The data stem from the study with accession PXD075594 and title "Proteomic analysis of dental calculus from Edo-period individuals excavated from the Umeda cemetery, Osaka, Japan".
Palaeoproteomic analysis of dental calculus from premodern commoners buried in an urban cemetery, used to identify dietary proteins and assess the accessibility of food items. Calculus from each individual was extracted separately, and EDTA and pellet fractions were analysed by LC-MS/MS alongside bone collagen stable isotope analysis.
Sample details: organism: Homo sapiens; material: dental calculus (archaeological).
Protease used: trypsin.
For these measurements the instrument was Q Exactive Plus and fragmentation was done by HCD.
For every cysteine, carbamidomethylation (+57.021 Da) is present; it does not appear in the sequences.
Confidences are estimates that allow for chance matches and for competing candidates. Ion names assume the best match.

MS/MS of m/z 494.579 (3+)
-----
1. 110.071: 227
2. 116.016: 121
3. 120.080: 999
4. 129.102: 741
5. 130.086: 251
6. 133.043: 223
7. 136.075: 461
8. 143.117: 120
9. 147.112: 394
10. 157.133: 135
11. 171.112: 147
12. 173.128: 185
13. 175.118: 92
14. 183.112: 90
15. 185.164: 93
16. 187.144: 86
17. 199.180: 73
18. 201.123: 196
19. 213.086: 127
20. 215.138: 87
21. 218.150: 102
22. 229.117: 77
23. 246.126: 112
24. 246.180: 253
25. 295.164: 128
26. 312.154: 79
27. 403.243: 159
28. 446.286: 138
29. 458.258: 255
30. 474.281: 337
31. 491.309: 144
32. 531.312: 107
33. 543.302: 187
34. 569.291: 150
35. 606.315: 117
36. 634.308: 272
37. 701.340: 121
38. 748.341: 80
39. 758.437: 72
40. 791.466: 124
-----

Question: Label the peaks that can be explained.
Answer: 147.112 [y1 +K]; 246.180 [y2 +V]; 458.258 [y4 +PD]; 701.340 [y6 +DQ]; 403.243 [b3 +RVF]; 474.281 [b4 +A]; 634.308 [b5 +C]; 129.102 [y1-H2O]; 130.086 [y1-NH3]; 569.291 [y5-NH3]; 120.080 [b2-NH3²⁺]; 446.286 [a4]; 606.315 [a5]; 213.086 [int(PD)]; 312.154 [int(PDV)]; 133.043 [immonium C(cam)]

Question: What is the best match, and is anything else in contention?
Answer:
- RVFACFDQPDVK 99%

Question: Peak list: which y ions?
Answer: y1, y2, y4 and y6.

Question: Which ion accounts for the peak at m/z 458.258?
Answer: Ion y4 is the peak at m/z 458.258: the last 4 residues (PDVK), charge 1+.

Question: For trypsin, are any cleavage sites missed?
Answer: Yes: after R1 (1 in all).